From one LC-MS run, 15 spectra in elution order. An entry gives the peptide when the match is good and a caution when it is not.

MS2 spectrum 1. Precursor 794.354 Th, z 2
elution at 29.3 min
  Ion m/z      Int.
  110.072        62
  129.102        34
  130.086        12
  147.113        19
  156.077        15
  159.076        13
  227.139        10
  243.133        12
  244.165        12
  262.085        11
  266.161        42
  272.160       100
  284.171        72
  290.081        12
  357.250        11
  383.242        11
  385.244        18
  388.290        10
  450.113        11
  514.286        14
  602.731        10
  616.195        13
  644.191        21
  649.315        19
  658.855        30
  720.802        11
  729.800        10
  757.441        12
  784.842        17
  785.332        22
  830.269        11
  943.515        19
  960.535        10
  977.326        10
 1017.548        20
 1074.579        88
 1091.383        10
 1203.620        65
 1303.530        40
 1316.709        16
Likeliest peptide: C[Carbamidomethyl]EC[Carbamidomethyl]GHWFNLVHK at M+1
Estimated confidence: confident
Modifications: carbamidomethylation on C1 and carbamidomethylation on C3 | Observed mass: 1586.693 Da (M+1 peak) | Residues whose order the peaks leave open: C1-E2, G4-H5, F7-N8
Assigned peaks:
| m/z | ion |
|---|---|
| 110.072 | imm. H |
| 129.102 | y1-18 |
| 130.086 | y1-17 |
| 147.113 | y1 |
| 262.085 | a2 |
| 266.161 | y2-18 |
| 284.171 | y2 |
| 290.081 | b2 |
| 383.242 | y3 |
| 450.113 | b3 |
| 602.731 | b9^2 |
| 616.195 | a5 |
| 644.191 | b5 |
| 649.315 | y10^2 |
| 720.802 | b11^2 |
| 757.441 | y6 |
| 784.842 | precursor-18^2 |
| 785.332 | precursor-17^2 |
| 830.269 | b6 |
| 943.515 | y7 |
| 1091.383 | b8 |
| 1303.530 | b10 |

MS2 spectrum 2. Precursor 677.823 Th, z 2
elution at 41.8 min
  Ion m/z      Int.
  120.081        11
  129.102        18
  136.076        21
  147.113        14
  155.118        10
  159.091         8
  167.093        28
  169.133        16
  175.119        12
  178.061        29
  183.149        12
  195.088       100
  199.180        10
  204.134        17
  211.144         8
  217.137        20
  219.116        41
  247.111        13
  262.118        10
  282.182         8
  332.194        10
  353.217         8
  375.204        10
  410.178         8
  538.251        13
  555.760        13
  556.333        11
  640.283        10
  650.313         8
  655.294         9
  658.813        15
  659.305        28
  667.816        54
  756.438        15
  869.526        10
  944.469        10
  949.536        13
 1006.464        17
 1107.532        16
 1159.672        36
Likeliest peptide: M[Oxidation]VYASSFEYLK at M+1
Estimated confidence: possible
Observed mass: 1353.631 Da (M+1 peak)
Assigned peaks:
| m/z | ion |
|---|---|
| 120.081 | imm. F |
| 129.102 | y1-18 |
| 136.076 | imm. Y |
| 147.113 | y1 |
| 219.116 | a2 |
| 247.111 | b2 |
| 944.469 | y8 |
| 1107.532 | y9 |

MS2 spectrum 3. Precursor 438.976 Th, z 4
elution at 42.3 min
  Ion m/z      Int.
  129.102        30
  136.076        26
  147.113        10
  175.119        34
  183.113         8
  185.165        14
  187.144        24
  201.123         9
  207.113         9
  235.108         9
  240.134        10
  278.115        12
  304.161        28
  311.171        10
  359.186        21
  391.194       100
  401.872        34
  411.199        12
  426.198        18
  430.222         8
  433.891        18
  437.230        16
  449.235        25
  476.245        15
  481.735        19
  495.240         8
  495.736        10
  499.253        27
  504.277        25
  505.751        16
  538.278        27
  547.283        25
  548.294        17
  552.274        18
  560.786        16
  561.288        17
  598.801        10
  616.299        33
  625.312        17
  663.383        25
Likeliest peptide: unknown
Observed mass: 1751.875 Da

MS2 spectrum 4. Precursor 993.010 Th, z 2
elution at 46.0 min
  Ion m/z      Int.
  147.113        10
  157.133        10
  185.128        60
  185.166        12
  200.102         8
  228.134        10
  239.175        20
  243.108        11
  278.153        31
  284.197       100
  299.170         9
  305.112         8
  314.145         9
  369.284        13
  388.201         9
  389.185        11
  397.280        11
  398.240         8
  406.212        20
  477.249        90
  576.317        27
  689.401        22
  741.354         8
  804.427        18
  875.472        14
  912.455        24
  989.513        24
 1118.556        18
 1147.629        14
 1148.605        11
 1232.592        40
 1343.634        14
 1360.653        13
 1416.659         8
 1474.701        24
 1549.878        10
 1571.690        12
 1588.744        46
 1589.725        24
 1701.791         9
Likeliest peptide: LAVINNQNENADLVAQMK
Estimated confidence: likely
Observed mass: 1984.005 Da
Assigned peaks:
| m/z | ion |
|---|---|
| 147.113 | y1 |
| 157.133 | a2 |
| 185.128 | b2 |
| 200.102 | int(AQ) |
| 228.134 | int(IN) |
| 243.108 | int(NQ) |
| 278.153 | y2 |
| 284.197 | b3 |
| 299.170 | int(VAQ) |
| 369.284 | a4 |
| 388.201 | y3-18 |
| 389.185 | y3-17 |
| 397.280 | b4 |
| 398.240 | int(AVIN) |
| 406.212 | y3 |
| 477.249 | y4 |
| 576.317 | y5 |
| 689.401 | y6 |
| 804.427 | y7 |
| 875.472 | y8 |
| 989.513 | y9 |
| 1118.556 | y10 |
| 1232.592 | y11 |
| 1343.634 | y12-17 |
| 1360.653 | y12 |
| 1474.701 | y13 |
| 1588.744 | y14 |

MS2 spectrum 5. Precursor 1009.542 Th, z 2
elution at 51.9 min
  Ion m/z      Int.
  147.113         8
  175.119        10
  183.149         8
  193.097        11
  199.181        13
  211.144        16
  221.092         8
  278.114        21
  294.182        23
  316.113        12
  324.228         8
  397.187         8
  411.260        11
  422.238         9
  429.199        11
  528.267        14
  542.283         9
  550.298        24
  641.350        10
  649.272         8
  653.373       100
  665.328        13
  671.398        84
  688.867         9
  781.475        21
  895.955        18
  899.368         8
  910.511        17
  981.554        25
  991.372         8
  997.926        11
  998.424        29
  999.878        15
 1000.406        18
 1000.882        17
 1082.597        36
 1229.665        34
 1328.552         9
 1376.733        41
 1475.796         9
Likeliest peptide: LIGEEVFFTAEKPPNAVR at M+1
Estimated confidence: confident
Modifications: none | Observed mass: 2017.069 Da (M+1 peak) | Residues whose order the peaks leave open: G3-E5, P13-V17
Assigned peaks:
| m/z | ion |
|---|---|
| 175.119 | y1 |
| 199.181 | a2 |
| 316.113 | int(GEE) |
| 429.199 | int(IGEE) |
| 542.283 | b5 |
| 641.350 | b6 |
| 653.373 | y6 |
| 688.867 | y12^2 |
| 781.475 | y7 |
| 895.955 | y16^2 |
| 910.511 | y8 |
| 981.554 | y9 |
| 1082.597 | y10 |
| 1229.665 | y11 |
| 1376.733 | y12 |
| 1475.796 | y13 |

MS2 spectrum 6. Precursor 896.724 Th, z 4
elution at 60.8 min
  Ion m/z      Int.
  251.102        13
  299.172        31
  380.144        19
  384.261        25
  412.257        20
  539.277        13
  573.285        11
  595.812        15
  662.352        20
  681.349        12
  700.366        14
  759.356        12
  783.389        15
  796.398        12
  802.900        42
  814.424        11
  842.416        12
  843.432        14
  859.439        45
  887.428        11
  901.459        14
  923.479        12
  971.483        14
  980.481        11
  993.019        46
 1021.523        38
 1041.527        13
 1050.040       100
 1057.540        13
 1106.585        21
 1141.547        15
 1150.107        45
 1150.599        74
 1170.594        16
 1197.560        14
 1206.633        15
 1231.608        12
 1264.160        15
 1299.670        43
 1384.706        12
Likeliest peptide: GALGLSSDLGLADISLGGPGLLGGTHTHTHSVSTINR at M+2
Estimated confidence: probable
Modifications: none | Observed mass: 3582.867 Da (M+2 peak) | Residues whose order the peaks leave open: G1-G4, S6-L9, G10-L11, P19-L21, G23-R37
Assigned peaks:
| m/z | ion |
|---|---|
| 299.172 | b4 |
| 384.261 | a5 |
| 412.257 | b5 |
| 573.285 | y16^3 |
| 662.352 | y19^3 |
| 681.349 | y20^3 |
| 700.366 | y21^3 |
| 802.900 | y15^2 |
| 814.424 | b9 |
| 859.439 | y16^2 |
| 923.479 | y28^3 |
| 993.019 | y19^2 |
| 1021.523 | y20^2 |
| 1041.527 | y21-17^2 |
| 1050.040 | y21^2 |
| 1057.540 | y32^3 |
| 1106.585 | y22^2 |
| 1150.107 | y23^2 |
| 1150.599 | y23^2 M+1 |
| 1170.594 | b13 |
| 1206.633 | y24^2 |
| 1264.160 | y25^2 |
| 1299.670 | y26^2 |
| 1384.706 | y28^2 |

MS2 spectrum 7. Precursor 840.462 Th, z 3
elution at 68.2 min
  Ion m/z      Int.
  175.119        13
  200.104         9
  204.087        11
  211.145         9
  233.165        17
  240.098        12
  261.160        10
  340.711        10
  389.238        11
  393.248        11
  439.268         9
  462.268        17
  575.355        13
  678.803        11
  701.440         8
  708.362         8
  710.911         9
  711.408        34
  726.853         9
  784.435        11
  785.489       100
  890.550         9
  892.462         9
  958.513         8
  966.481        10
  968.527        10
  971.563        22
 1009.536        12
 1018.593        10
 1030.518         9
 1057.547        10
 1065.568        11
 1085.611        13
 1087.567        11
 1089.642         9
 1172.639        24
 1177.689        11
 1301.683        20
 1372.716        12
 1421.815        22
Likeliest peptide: FLKPPPPIQQAESNWPLLTVSR at M+1
Estimated confidence: probable
Modifications: none | Observed mass: 2518.364 Da (M+1 peak) | Residues whose order the peaks leave open: F1-L2, P16-L17, T19-S21
Assigned peaks:
| m/z | ion |
|---|---|
| 175.119 | y1 |
| 200.104 | int(QA) |
| 211.145 | int(PI) |
| 233.165 | a2 |
| 261.160 | b2 |
| 340.711 | b6^2 |
| 389.238 | b7^2 |
| 393.248 | y7^2 |
| 462.268 | y4 |
| 575.355 | y5 |
| 785.489 | y7 |
| 890.550 | b8 |
| 968.527 | y17^2 |
| 971.563 | y8 |
| 1018.593 | b9 |
| 1065.568 | y19^2 |
| 1085.611 | y9 |
| 1172.639 | y10 |
| 1301.683 | y11 |
| 1372.716 | y12 |

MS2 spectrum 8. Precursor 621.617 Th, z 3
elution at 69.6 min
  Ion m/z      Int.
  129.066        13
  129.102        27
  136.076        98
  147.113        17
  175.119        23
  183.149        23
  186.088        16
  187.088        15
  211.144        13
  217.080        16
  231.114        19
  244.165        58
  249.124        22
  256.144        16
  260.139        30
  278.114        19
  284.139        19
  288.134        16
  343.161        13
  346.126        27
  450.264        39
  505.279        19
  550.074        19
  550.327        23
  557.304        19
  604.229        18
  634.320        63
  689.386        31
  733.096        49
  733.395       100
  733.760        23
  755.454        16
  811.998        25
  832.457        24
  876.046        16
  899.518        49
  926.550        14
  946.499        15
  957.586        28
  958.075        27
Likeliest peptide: EFSEEMYNVVENFPK at M+1
Estimated confidence: confident
Modifications: none | Observed mass: 1861.829 Da (M+1 peak) | Residues whose order the peaks leave open: E1-Y7, N12-F13
Assigned peaks:
| m/z | ion |
|---|---|
| 129.102 | y1-18 |
| 136.076 | imm. Y |
| 147.113 | y1 |
| 244.165 | y2 |
| 249.124 | a2 |
| 343.161 | int(VEN) |
| 346.126 | int(SEE) |
| 505.279 | y4 |
| 604.229 | b5-18 |
| 634.320 | y5 |
| 733.395 | y6 |
| 832.457 | y7 |
| 946.499 | y8 |

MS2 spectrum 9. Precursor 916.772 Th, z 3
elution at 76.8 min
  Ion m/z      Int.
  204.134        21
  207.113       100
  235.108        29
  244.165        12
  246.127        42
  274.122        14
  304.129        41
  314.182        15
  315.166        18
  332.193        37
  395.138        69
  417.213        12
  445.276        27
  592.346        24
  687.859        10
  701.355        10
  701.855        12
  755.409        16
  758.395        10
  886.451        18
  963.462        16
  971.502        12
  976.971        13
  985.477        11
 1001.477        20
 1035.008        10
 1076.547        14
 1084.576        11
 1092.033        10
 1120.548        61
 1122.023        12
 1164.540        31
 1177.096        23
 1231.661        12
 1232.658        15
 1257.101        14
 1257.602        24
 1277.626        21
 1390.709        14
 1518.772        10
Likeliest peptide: SFC[Carbamidomethyl]LGNVQDAHQLLYDMYFIQGK at M+1
Estimated confidence: confident
Modifications: carbamidomethylation on C3 | Observed mass: 2747.294 Da (M+1 peak) | Residues whose order the peaks leave open: S1-F2, Q8-H11, G22-K23
Assigned peaks:
| m/z | ion |
|---|---|
| 204.134 | y2 |
| 207.113 | a2 |
| 235.108 | b2 |
| 246.127 | int(C[Carbamidomethyl]L-28) |
| 274.122 | int(C[Carbamidomethyl]L) |
| 314.182 | y3-18 |
| 315.166 | y3-17 |
| 332.193 | y3 |
| 395.138 | b3 |
| 445.276 | y4 |
| 592.346 | y5 |
| 755.409 | y6 |
| 886.451 | y7 |
| 976.971 | y16-17^2 |
| 985.477 | y16^2 |
| 1001.477 | y8 |
| 1035.008 | y17^2 |
| 1092.033 | y18^2 |
| 1120.548 | y19^2 |
| 1164.540 | y9 |
| 1177.096 | y20^2 |
| 1257.101 | y21^2 |
| 1257.602 | y21^2 M+1 |
| 1277.626 | y10 |
| 1390.709 | y11 |
| 1518.772 | y12 |

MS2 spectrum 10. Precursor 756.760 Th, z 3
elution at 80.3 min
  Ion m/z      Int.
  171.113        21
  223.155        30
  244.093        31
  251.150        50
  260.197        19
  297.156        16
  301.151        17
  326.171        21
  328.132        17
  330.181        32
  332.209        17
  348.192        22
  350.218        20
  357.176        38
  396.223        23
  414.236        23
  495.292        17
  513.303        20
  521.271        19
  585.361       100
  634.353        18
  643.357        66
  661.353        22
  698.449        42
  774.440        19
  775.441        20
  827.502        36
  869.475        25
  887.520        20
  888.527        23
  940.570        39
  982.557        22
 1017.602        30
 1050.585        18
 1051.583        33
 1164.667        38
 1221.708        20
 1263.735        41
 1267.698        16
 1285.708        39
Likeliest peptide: LGGSVVLDQLPTM[Oxidation]LEIPEVIK at M+1
Estimated confidence: confident
Modifications: oxidation on M13 | Observed mass: 2267.258 Da (M+1 peak) | Residues whose order the peaks leave open: L1-G2, G3-V5, L7-Q9, P11-M13, L14-E15, P17-V19, I20-K21
Assigned peaks:
| m/z | ion |
|---|---|
| 171.113 | b2 |
| 244.093 | int(DQ) |
| 260.197 | y2 |
| 297.156 | b4-18 |
| 301.151 | int(GGSV) |
| 326.171 | int(PEV) |
| 357.176 | int(LDQ) |
| 396.223 | b5-18 |
| 414.236 | b5 |
| 495.292 | b6-18 |
| 513.303 | b6 |
| 585.361 | y5 |
| 634.353 | y11-18^2 |
| 643.357 | y11^2 |
| 698.449 | y6 |
| 869.475 | b9 |
| 940.570 | y8 |
| 982.557 | b10 |
| 1221.708 | y11-64 |
| 1267.698 | y11-18 |
| 1285.708 | y11 |

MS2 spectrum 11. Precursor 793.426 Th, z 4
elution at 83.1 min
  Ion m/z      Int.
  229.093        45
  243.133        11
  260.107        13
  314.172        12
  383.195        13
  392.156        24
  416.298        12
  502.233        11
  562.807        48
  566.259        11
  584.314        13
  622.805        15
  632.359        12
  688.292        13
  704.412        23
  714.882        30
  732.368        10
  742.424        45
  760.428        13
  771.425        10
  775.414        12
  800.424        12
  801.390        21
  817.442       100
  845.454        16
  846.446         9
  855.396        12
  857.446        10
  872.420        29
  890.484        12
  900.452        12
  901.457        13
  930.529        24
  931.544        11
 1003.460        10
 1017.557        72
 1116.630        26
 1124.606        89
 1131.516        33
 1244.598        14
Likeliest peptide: NNYPEGPTHIIPLLMELLPGIDPNDIRK at M+1
Estimated confidence: possible
Observed mass: 3169.675 Da (M+1 peak)
Assigned peaks:
| m/z | ion |
|---|---|
| 229.093 | b2 |
| 383.195 | int(PGID) |
| 392.156 | b3 |
| 416.298 | y3 |
| 562.807 | y10^2 |
| 584.314 | int(PLLME) |
| 742.424 | y6 |
| 857.446 | y7 |
| 901.457 | b16-18^2 |
| 1124.606 | y10 |

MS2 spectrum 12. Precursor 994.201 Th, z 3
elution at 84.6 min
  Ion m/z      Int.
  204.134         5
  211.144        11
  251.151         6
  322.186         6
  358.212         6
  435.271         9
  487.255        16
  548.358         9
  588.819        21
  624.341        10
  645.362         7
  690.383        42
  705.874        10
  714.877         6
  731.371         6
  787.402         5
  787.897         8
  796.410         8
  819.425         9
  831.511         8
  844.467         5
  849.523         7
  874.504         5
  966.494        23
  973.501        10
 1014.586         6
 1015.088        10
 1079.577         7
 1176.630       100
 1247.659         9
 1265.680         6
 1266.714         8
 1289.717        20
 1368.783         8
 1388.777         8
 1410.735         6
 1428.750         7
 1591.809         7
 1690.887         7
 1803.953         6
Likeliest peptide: IHALITSIGNTGSYYVLPIFEPFLEGK at M+1
Estimated confidence: confident
Modifications: none | Observed mass: 2979.581 Da (M+1 peak) | Residues whose order the peaks leave open: I1-H2, T6-I8, G9-S13, P22-E25, G26-K27
Assigned peaks:
| m/z | ion |
|---|---|
| 204.134 | y2 |
| 211.144 | int(LP) |
| 251.151 | b2 |
| 322.186 | b3 |
| 358.212 | int(PIF) |
| 435.271 | b4 |
| 487.255 | int(PIFE) |
| 548.358 | b5 |
| 588.819 | y10^2 |
| 624.341 | b13-18^2 |
| 645.362 | y11^2 |
| 690.383 | y6 |
| 705.874 | b14-18^2 |
| 714.877 | b14^2 |
| 787.402 | b15-18^2 |
| 787.897 | b15-17^2 |
| 796.410 | b15^2 |
| 819.425 | y7 |
| 831.511 | b8-18 |
| 849.523 | b8 |
| 966.494 | y8 |
| 1079.577 | y9 |
| 1176.630 | y10 |
| 1265.680 | b13 |
| 1289.717 | y11 |
| 1388.777 | y12 |
| 1410.735 | b14-18 |
| 1428.750 | b14 |
| 1591.809 | b15 |
| 1690.887 | b16 |
| 1803.953 | b17 |

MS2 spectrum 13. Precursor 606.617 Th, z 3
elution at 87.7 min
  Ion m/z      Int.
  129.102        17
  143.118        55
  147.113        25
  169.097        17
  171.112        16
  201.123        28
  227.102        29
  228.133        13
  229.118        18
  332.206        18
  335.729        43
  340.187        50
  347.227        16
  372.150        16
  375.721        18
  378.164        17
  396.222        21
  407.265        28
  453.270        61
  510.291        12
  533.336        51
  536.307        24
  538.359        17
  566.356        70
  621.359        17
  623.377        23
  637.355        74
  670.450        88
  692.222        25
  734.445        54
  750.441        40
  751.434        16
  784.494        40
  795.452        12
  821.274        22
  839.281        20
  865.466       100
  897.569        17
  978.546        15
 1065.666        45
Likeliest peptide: GGSDMEDFLDLTEFLK at M+1
Estimated confidence: confident
Modifications: none | Observed mass: 1816.829 Da (M+1 peak) | Residues whose order the peaks leave open: G1-D7, F14-L15
Assigned peaks:
| m/z | ion |
|---|---|
| 129.102 | y1-18 |
| 147.113 | y1 |
| 375.721 | y6^2 |
| 378.164 | int(TEF) |
| 407.265 | y3 |
| 536.307 | y4 |
| 637.355 | y5 |
| 692.222 | b7 |
| 750.441 | y6 |
| 821.274 | b8-18 |
| 839.281 | b8 |
| 865.466 | y7 |
| 978.546 | y8 |

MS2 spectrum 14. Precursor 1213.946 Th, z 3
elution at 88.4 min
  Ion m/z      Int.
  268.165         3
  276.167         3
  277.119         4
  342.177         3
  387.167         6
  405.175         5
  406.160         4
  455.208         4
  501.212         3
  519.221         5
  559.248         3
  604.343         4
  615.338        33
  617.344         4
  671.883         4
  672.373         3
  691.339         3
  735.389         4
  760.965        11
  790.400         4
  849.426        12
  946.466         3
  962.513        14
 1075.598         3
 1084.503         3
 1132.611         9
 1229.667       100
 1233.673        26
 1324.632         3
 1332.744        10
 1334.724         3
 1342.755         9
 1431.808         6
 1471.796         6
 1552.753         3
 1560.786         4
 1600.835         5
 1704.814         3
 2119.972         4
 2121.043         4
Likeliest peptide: EFQNPELDLFDKNITSFEELPGLLNMTNITR at M+1
Estimated confidence: probable
Modifications: none | Observed mass: 3638.816 Da (M+1 peak) | Residues whose order the peaks leave open: E1-F2, P5-S16, T27-I29, T30-R31
Assigned peaks:
| m/z | ion |
|---|---|
| 268.165 | int(LPG) |
| 276.167 | y2 |
| 277.119 | b2 |
| 387.167 | b3-18 |
| 405.175 | b3 |
| 406.160 | int(FEE) |
| 501.212 | b4-18 |
| 519.221 | b4 |
| 604.343 | y5 |
| 615.338 | y11^2 |
| 671.883 | y12^2 |
| 735.389 | y6 |
| 849.426 | y7 |
| 946.466 | b16^2 |
| 962.513 | y8 |
| 1075.598 | y9 |
| 1084.503 | b18^2 |
| 1132.611 | y10 |
| 1229.667 | y11 |
| 1342.755 | y12 |
| 1471.796 | y13 |
| 1560.786 | y27^2 |
| 1600.835 | y14 |

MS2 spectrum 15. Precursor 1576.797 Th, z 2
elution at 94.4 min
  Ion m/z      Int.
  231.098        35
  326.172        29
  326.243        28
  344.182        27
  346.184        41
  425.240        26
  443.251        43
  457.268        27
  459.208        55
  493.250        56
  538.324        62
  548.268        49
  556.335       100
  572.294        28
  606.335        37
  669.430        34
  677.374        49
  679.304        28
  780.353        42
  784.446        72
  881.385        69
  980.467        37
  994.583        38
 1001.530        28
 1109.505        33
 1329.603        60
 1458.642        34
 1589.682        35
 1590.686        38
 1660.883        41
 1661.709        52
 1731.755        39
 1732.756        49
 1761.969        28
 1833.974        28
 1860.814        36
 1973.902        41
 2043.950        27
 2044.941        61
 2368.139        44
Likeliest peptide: VLITEIDPIIALQ[Deamidated]AAMEGYEVTTMNEASK at M+1
Estimated confidence: probable
Modifications: deamidation on Q13 | Observed mass: 3151.579 Da (M+1 peak) | Residues whose order the peaks leave open: V1-I3, T4-E5, P8-I9, G18-Y19, V21-T22, N25-K29
Assigned peaks:
| m/z | ion |
|---|---|
| 231.098 | int(TE) |
| 326.172 | int(IDP) |
| 326.243 | b3 |
| 344.182 | int(ITE) |
| 457.268 | int(LITE) |
| 459.208 | int(TEID) |
| 538.324 | b5-18 |
| 548.268 | y5 |
| 556.335 | b5 |
| 669.430 | b6 |
| 679.304 | y6 |
| 780.353 | y7 |
| 784.446 | b7 |
| 980.467 | y9 |
| 994.583 | b9 |
| 1109.505 | y10 |
| 1329.603 | y12 |
| 1458.642 | y13 |
| 1589.682 | y14 |
| 1590.686 | y14 M+1 |
| 1731.755 | y16 |
| 1732.756 | y16 M+1 |
| 1860.814 | y17 |
| 1973.902 | y18 |
| 2044.941 | y19 |
| 2368.139 | y22 |

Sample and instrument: The sample was taken from Psylliodes chrysocephalus. Whole bodies of four females pooled, urea/thiourea extraction, chloroform/methanol precipitation, trypsin digestion in RapiGest, C18 StageTip cleanup; nano-LC reversed phase on Q Exactive HF, data-dependent top-10 HCD, label-free quantification in MaxQuant. Conditions of this sample: material: whole body, adult females (pool of 4). Cleaved with trypsin. MS2 fragmentation method: HCD.